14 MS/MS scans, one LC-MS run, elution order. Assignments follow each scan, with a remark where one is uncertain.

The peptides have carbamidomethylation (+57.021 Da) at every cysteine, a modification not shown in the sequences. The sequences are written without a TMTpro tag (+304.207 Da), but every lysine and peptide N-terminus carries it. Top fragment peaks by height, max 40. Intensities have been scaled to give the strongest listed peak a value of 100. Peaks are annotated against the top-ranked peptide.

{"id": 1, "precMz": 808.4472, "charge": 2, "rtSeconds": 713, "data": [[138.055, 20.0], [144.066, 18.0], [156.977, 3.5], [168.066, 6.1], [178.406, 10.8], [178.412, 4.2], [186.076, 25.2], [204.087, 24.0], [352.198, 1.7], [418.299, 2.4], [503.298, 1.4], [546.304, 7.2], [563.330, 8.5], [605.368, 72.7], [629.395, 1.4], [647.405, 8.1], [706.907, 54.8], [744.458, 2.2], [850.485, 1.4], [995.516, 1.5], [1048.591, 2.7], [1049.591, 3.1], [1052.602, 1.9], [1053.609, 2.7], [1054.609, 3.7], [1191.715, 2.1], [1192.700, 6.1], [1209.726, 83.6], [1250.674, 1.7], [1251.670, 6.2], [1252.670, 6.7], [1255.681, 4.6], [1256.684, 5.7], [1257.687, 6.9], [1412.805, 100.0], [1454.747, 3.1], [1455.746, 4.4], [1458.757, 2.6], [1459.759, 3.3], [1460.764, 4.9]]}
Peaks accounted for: y(5) 563.330 | b(1) +L 418.299 | b(3) +TQ 647.405 | b(4) +P 744.458 | y(3)-NH3 352.198 | y(5)-NH3 546.304 | b(3)-H2O 629.395 | oxonium HexNAc fragment 138.055 | oxonium HexNAc fragment 144.066 | oxonium HexNAc-2H2O 168.066 | oxonium HexNAc-H2O 186.076 | oxonium HexNAc 204.087 | Y0++ 605.368 | Y1++ 706.907 | Y0 1209.726 | Y1 1412.805
Putative peptide: LT(+406.16)QPPPPR
Estimated probability: 90%
Calculated monoisotopic mass: 1614.8789 Da
Share of listed intensity explained: 82%
Cleavages seen: 3 of 7
Protein's organism: Homo sapiens

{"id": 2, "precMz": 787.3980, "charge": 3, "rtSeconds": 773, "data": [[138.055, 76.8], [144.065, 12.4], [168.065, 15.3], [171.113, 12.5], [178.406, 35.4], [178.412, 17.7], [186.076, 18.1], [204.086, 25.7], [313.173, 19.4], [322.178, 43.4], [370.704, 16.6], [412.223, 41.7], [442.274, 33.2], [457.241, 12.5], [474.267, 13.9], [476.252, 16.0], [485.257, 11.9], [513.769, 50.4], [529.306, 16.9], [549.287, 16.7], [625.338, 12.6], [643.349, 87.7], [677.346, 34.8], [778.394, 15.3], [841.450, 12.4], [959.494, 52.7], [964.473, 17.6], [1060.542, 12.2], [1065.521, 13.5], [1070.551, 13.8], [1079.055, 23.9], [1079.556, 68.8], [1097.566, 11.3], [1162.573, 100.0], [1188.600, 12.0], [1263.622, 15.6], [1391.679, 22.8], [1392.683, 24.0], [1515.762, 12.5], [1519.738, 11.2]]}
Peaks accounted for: y(4) 474.267 | y(8) 959.494 | y(9) +T 1060.542 | y(11) +GA 1188.600 | b(1) +H 442.274 | b(2) +S 529.306 | b(3) +N 643.349 | b(3)++ 322.178 | b(4)++ +P 370.704 | b(5) +T 841.450 | b(6)++ +Q 485.257 | b(7)++ +G 513.769 | b(8) +A 1097.566 | b(8)++ 549.287 | y(4)-NH3 457.241 | b(3)-H2O 625.338 | b(3)-H2O++ 313.173 | b(5)-H2O++ 412.223 | b(6)-H2O++ 476.252 | b(8)-H2O 1079.556 | oxonium HexNAc fragment 138.055 | oxonium HexNAc fragment 144.065 | oxonium HexNAc-2H2O 168.065 | oxonium HexNAc-H2O 186.076 | oxonium HexNAc 204.086 | Y0++ 1079.055
Putative peptide: HSNPTQGATPTWTPTTR, carrying O-linked sugar of composition HexNAc1 (+203.079 Da) at an undetermined site
Estimated probability: 90%

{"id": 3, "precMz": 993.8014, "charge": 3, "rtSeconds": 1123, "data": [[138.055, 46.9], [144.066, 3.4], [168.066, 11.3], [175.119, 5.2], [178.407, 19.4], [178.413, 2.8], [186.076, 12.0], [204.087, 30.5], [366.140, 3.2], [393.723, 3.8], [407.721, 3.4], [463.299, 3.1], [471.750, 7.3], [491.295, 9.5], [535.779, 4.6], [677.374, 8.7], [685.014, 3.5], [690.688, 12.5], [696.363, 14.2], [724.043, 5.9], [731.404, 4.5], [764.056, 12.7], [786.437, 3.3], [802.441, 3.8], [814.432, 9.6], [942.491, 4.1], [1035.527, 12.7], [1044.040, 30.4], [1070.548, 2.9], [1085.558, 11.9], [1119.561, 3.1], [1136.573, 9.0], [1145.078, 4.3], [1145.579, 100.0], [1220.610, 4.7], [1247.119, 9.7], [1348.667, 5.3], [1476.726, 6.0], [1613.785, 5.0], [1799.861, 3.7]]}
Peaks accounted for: y(1) +R 175.119 | y(6) 731.404 | y(7) +A 802.441 | b(1) +W 491.295 | b(2) +W 677.374 | b(3) +H 814.432 | b(3)++ 407.721 | b(4) +Q 942.491 | b(4)++ 471.750 | b(5) +Q 1070.548 | b(5)++ 535.779 | a(1) 463.299 | a(3) 786.437 | oxonium HexNAc fragment 138.055 | oxonium HexNAc fragment 144.066 | oxonium HexNAc-2H2O 168.066 | oxonium HexNAc-H2O 186.076 | oxonium HexNAc 204.087 | oxonium HexHexNAc 366.140 | Y0+++ 696.363 | Y1+++ 764.056 | Y0++ 1044.040 | Y2++ 1247.119
Putative peptide: WWHQQTN(+892.32)ATQEVVR
Estimated probability: 90%
Calculated monoisotopic mass: 2978.3841 Da
Share of listed intensity explained: 53%
Cleavages seen: 8 of 13
Protein's organism: Homo sapiens

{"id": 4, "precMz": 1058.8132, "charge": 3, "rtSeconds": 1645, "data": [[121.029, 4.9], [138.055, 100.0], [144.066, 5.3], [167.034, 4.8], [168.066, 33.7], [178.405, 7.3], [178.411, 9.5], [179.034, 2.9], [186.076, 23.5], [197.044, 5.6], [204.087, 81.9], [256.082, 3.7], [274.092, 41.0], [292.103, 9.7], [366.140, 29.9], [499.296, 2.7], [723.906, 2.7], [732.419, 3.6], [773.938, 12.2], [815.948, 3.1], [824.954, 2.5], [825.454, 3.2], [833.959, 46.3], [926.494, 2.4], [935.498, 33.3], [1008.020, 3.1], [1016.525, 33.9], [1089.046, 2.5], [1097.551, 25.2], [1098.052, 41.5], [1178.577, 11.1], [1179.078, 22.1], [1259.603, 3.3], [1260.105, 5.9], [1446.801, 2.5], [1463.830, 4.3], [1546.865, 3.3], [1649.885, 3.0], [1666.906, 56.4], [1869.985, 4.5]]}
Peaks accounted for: nothing assigned
Putative peptide: not identified

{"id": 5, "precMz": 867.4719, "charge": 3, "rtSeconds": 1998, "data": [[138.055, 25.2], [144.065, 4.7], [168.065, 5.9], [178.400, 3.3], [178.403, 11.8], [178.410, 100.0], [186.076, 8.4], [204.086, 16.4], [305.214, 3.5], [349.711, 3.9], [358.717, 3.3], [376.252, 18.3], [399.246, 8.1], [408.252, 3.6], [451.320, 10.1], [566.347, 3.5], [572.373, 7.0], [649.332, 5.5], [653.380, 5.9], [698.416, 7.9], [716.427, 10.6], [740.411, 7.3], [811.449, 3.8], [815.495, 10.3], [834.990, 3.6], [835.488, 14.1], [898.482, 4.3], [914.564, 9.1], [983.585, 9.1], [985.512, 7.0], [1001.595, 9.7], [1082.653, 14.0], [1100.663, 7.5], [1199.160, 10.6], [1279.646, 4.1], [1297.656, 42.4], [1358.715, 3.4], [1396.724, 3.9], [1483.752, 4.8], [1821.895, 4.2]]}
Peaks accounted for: y(1) +K 451.320 | y(2) +D 566.347 | y(3) +S 653.380 | y(4) +S 740.411 | y(5) +A 811.449 | y(6) +S 898.482 | y(7) +S 985.512 | y(10) +PSQ 1297.656 | y(10)++ 649.332 | y(11) +V 1396.724 | y(12) +S 1483.752 | b(1) +A 376.252 | b(3) +PV 572.373 | b(5) +GS 716.427 | b(6) +V 815.495 | b(7) +V 914.564 | b(8) +S 1001.595 | b(9) +V 1100.663 | y(10)-H2O 1279.646 | b(5)-H2O 698.416 | b(8)-H2O 983.585 | b(9)-H2O 1082.653 | oxonium HexNAc fragment 138.055 | oxonium HexNAc fragment 144.065 | oxonium HexNAc-2H2O 168.065 | oxonium HexNAc-H2O 186.076 | oxonium HexNAc 204.086 | Y0++ 1199.160 | intact tag 305.214
Putative peptide: APVGSVVSVPSQSSASSDK and O-linked sugar of composition HexNAc1 (+203.079 Da), position not fixed by the fragments
Estimated probability: 90%

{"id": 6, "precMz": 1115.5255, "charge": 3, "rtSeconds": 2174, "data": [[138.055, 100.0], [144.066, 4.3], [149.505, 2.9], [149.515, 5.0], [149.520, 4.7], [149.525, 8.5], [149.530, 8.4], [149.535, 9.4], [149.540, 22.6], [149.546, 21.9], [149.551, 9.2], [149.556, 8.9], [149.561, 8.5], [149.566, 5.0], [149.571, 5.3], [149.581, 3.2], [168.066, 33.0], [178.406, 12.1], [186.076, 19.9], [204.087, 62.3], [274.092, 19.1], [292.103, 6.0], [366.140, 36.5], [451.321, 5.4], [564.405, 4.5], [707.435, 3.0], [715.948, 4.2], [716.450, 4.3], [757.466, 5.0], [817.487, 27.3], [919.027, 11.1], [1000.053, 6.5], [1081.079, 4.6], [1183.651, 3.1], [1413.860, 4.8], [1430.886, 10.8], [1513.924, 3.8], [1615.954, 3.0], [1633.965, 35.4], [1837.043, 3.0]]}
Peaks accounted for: y(1) +K 451.321 | y(2) +L 564.405 | oxonium HexNAc fragment 138.055 | oxonium HexNAc fragment 144.066 | oxonium HexNAc-2H2O 168.066 | oxonium HexNAc-H2O 186.076 | oxonium HexNAc 204.087 | oxonium NeuAc-H2O 274.092 | oxonium NeuAc 292.103 | oxonium HexHexNAc 366.140 | Y0++ 715.948 | Y1++ 817.487 | Y2++ 919.027 | Y3++ 1000.053 | Y4++ 1081.079 | Y0 1430.886 | Y1 1633.965 | Y2 1837.043 | Y0++ iso1 716.450
Putative peptide: AN(+1913.68)YTILK
Estimated probability: 90%
Calculated monoisotopic mass: 3343.5560 Da
Share of listed intensity explained: 72%
Cleavages seen: 2 of 6
Protein's organism: Homo sapiens

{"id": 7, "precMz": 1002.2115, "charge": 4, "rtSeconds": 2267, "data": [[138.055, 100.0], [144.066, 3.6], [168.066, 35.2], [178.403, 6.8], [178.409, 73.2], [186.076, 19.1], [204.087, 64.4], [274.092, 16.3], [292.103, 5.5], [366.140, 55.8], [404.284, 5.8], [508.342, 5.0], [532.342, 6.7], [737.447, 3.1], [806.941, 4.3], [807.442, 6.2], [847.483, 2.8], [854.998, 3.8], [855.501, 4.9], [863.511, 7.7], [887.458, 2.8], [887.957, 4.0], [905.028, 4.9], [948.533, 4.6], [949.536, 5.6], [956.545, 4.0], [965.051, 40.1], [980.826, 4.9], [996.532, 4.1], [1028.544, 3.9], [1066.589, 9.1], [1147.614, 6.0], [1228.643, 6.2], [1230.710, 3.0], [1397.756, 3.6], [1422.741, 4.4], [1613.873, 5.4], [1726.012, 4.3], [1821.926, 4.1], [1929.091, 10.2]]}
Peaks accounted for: y(2) +GK 508.342 | y(4) +TQ 737.447 | b(1) +V 404.284 | b(2) +Q 532.342 | oxonium HexNAc fragment 138.055 | oxonium HexNAc fragment 144.066 | oxonium HexNAc-2H2O 168.066 | oxonium HexNAc-H2O 186.076 | oxonium HexNAc 204.087 | oxonium NeuAc-H2O 274.092 | oxonium NeuAc 292.103 | oxonium HexHexNAc 366.140 | Y0++ 863.511 | Y1++ 965.051 | Y2++ 1066.589 | Y3++ 1147.614 | Y4++ 1228.643 | Y0 1726.012 | Y1 1929.091
Putative peptide: VQPFN(+2278.81)VTQGK with an M+1 precursor
Estimated probability: 90%
Calculated monoisotopic mass: 4003.8163 Da
Share of listed intensity explained: 71%
Cleavages seen: 4 of 9
Protein's organism: Homo sapiens

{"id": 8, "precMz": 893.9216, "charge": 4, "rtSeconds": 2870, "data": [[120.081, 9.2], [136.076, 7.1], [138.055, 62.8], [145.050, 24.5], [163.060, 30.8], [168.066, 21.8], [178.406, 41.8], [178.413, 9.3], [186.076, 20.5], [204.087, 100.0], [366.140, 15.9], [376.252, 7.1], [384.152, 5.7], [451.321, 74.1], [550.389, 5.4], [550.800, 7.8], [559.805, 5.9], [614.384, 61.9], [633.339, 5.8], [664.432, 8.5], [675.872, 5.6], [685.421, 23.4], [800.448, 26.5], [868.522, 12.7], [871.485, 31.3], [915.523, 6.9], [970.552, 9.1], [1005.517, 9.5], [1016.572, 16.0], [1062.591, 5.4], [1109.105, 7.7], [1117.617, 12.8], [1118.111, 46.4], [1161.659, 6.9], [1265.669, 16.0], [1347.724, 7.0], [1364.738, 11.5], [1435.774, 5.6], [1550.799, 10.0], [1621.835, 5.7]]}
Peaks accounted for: y(1) +K 451.321 | y(2) +Y 614.384 | y(3) +A 685.421 | y(4) +D 800.448 | y(5) +A 871.485 | y(6) +V 970.552 | y(7) +F 1117.617 | b(1) +A 376.252 | b(7) 915.523 | b(8) +F 1062.591 | b(9) +V 1161.659 | b(11) +AD 1347.724 | y(7)-NH3++ 550.800 | oxonium HexNAc fragment 138.055 | oxonium HexNAc-2H2O 168.066 | oxonium HexNAc-H2O 186.076 | oxonium HexNAc 204.087 | oxonium HexHexNAc 366.140 | Y0++ 1016.572 | Y1++ 1118.111 | F immonium 120.081 | Y immonium 136.076
Putative peptide: AGPN(+1540.53)GTLFVADAYK
Estimated probability: 90%
Calculated monoisotopic mass: 3571.6571 Da
Share of listed intensity explained: 72%
Cleavages seen: 8 of 13
Protein's organism: Homo sapiens

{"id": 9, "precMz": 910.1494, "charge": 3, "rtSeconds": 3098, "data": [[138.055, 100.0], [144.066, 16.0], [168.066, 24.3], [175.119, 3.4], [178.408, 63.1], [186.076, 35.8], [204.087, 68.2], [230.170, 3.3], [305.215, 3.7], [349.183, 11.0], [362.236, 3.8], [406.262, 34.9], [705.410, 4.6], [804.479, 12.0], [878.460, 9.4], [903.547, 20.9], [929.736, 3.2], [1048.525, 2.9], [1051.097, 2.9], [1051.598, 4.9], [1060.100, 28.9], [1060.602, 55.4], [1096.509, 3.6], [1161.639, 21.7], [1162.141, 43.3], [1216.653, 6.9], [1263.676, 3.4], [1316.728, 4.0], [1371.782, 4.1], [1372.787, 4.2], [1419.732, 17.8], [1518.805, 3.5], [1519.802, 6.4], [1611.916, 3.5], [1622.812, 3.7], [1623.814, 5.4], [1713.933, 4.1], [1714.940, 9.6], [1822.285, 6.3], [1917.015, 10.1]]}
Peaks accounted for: nothing assigned
Putative peptide: unidentified

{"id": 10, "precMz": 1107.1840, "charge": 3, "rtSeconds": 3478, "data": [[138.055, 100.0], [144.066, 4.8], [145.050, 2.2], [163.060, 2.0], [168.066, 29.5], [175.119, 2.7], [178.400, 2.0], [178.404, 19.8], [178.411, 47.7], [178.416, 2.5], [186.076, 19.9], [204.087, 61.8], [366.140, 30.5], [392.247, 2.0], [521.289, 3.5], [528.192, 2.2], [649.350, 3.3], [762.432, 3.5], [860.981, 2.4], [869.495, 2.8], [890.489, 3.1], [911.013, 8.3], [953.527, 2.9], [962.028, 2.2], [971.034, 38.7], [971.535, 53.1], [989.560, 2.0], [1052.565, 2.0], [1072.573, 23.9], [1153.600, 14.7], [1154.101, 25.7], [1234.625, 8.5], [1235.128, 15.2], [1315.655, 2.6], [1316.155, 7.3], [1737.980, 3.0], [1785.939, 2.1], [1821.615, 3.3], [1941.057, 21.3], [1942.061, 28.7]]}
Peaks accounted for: y(1) +R 175.119 | b(1) +S 392.247 | b(2) +E 521.289 | b(4) +GA 649.350 | b(5) +I 762.432 | b(6) +Q 890.489 | b(7) +V 989.560 | oxonium HexNAc fragment 138.055 | oxonium HexNAc fragment 144.066 | oxonium HexNAc-2H2O 168.066 | oxonium HexNAc-H2O 186.076 | oxonium HexNAc 204.087 | oxonium HexHexNAc 366.140 | oxonium Hex2HexNAc 528.192 | Y0++ 869.495 | Y1++ 971.034 | Y2++ 1072.573 | Y3++ 1153.600 | Y4++ 1234.625 | Y5++ 1315.655 | Y0 1737.980 | Y1 1941.057 | Y1++ iso1 971.535 | Y3++ iso1 1154.101 | Y4++ iso1 1235.128 | Y5++ iso1 1316.155 | Y1 iso1 1942.061
Putative peptide: SEGAIQVN(+1581.56)FTLVR
Estimated probability: 90%
Calculated monoisotopic mass: 3318.5296 Da
Share of listed intensity explained: 84%
Cleavages seen: 7 of 12
Protein's organism: Homo sapiens

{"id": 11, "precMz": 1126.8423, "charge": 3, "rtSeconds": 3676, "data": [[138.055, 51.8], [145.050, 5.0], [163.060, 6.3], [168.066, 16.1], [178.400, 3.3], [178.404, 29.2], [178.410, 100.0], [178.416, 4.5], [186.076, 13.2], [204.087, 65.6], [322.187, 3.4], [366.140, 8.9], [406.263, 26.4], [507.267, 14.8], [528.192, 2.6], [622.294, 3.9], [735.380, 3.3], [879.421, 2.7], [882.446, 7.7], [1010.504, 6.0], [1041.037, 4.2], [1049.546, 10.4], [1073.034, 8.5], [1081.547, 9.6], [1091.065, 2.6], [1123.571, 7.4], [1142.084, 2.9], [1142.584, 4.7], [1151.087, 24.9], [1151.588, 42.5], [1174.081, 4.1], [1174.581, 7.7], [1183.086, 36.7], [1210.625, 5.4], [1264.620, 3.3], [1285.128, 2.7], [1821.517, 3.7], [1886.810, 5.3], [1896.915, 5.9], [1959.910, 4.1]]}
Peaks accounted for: y(2) +FR 322.187 | y(4) +NA 507.267 | y(5) +D 622.294 | y(6) +L 735.380 | y(7) +F 882.446 | y(8) +Q 1010.504 | y(10) +SI 1210.625 | b(1) +T 406.263 | oxonium HexNAc fragment 138.055 | oxonium HexNAc-2H2O 168.066 | oxonium HexNAc-H2O 186.076 | oxonium HexNAc 204.087 | oxonium HexHexNAc 366.140 | oxonium Hex2HexNAc 528.192 | Y0++ 1081.547 | Y1++ 1183.086
Putative peptide: TPM(+15.99)TN(+1216.42)SSIQFLDNAFR
Estimated probability: 90%
Calculated monoisotopic mass: 3377.5027 Da
Share of listed intensity explained: 48%
Cleavages seen: 8 of 15
Protein's organism: Homo sapiens

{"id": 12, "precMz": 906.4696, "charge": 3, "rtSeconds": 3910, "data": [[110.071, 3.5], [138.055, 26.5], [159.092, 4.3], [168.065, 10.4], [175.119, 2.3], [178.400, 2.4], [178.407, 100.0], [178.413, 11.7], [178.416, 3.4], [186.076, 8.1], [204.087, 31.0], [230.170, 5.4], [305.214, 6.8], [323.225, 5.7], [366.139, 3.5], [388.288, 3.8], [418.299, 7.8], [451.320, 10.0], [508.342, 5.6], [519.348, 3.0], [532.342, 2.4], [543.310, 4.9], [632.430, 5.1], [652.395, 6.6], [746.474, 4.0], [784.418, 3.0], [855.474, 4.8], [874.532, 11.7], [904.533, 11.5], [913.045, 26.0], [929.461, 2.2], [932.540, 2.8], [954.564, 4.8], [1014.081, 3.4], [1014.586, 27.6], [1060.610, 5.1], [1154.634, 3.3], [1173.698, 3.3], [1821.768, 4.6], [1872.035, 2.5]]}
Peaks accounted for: y(1) +K 451.320 | y(3) +SN 652.395 | b(1) +L 418.299 | b(2) +T 519.348 | b(3) +I 632.430 | b(4) +N 746.474 | b(5) +Q 874.532 | b(6) +W 1060.610 | b(7) +I 1173.698 | oxonium HexNAc fragment 138.055 | oxonium HexNAc-2H2O 168.065 | oxonium HexNAc-H2O 186.076 | oxonium HexNAc 204.087 | oxonium HexHexNAc 366.139 | Y0++ 913.045 | Y1++ 1014.586 | W immonium 159.092 | intact tag 305.214
Putative peptide: LTINQWISN(+892.32)K
Estimated probability: 90%
Calculated monoisotopic mass: 2716.3927 Da
Share of listed intensity explained: 51%
Cleavages seen: 8 of 9
Protein's organism: Bos taurus

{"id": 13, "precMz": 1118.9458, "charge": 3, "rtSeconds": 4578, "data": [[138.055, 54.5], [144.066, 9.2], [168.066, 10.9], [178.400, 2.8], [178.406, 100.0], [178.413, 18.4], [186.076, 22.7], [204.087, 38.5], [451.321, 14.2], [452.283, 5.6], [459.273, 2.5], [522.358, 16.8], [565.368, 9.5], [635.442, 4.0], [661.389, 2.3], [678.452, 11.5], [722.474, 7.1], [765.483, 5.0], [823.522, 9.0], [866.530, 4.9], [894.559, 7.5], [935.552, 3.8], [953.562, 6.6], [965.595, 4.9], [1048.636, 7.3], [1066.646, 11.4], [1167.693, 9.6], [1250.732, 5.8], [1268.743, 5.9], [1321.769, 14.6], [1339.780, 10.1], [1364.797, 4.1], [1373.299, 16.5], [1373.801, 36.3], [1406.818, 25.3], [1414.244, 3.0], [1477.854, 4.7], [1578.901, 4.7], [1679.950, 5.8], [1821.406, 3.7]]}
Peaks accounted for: y(1) +K 451.321 | y(2) +A 522.358 | y(3) +L 635.442 | y(4) +S 722.474 | y(5) +T 823.522 | y(6) +A 894.559 | y(7) +A 965.595 | y(12) 1406.818 | y(13) +A 1477.854 | b(1) +F 452.283 | b(2) +I 565.368 | b(3) +I 678.452 | b(4) +S 765.483 | b(5) +T 866.530 | b(6) +S 953.562 | b(7) +I 1066.646 | b(8) +T 1167.693 | b(9) +T 1268.743 | b(10) +A 1339.780 | b(13) +PAA 1578.901 | b(14) +T 1679.950 | b(6)-H2O 935.552 | b(7)-H2O 1048.636 | b(9)-H2O 1250.732 | b(10)-H2O 1321.769 | oxonium HexNAc fragment 138.055 | oxonium HexNAc fragment 144.066 | oxonium HexNAc-2H2O 168.066 | oxonium HexNAc-H2O 186.076 | oxonium HexNAc 204.087 | Y0++ 1373.299 | Y0++ iso1 1373.801
Putative peptide: FIISTSITTAPAATTAATSLAK with O-linked sugar of composition HexNAc3 (+609.238 Da) (unlocalised)
Estimated probability: 90%

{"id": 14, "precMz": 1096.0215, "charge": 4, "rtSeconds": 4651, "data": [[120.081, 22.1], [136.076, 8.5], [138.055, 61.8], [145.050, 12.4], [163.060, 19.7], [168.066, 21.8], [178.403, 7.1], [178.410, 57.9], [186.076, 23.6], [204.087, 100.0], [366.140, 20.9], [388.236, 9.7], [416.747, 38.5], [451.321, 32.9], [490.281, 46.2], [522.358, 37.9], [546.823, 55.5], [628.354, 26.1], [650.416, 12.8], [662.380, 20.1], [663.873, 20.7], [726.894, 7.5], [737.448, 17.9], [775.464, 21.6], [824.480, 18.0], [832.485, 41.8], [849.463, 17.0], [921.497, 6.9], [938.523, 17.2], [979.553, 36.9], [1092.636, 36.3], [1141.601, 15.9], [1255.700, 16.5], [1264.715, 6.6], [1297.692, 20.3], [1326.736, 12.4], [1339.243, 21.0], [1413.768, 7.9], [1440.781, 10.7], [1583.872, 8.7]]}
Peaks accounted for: y(1) +K 451.321 | y(2) +A 522.358 | y(3) +Q 650.416 | y(4) +S 737.448 | y(5) +S 824.480 | y(6) +N 938.523 | y(10) 1264.715 | b(4) 662.380 | b(5) +L 775.464 | b(6) +G 832.485 | b(7) +F 979.553 | b(8) +L 1092.636 | b(9) +Y 1255.700 | b(10) +A 1326.736 | b(11) +S 1413.768 | b(13) +GL 1583.872 | y(6)-NH3 921.497 | oxonium HexNAc fragment 138.055 | oxonium HexNAc-2H2O 168.066 | oxonium HexNAc-H2O 186.076 | oxonium HexNAc 204.087 | oxonium HexHexNAc 366.140 | Y0++ 1339.243 | Y1++ 1440.781 | F immonium 120.081 | Y immonium 136.076
Putative peptide: GQTALGFLYASGLGVN(+1702.58)SSQAK with an M+1 precursor
Estimated probability: 90%
Calculated monoisotopic mass: 4379.0545 Da
Share of listed intensity explained: 64%
Cleavages seen: 15 of 20
Protein's organism: Homo sapiens

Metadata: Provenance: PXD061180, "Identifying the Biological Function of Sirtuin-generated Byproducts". Source species: Homo sapiens. Sample conditions: strain: HCT116; material: cell lysate; extract: soluble fraction after 48-58 °C heat gradient; multiplexed treatments: water control, O-acetyl-ADP-ribose, ADP-ribose, nicotinamide, NAD, AMP (1 mM each). The enzyme used for digestion was trypsin. Note that the data were acquired on Orbitrap Fusion Lumos with HCD fragmentation.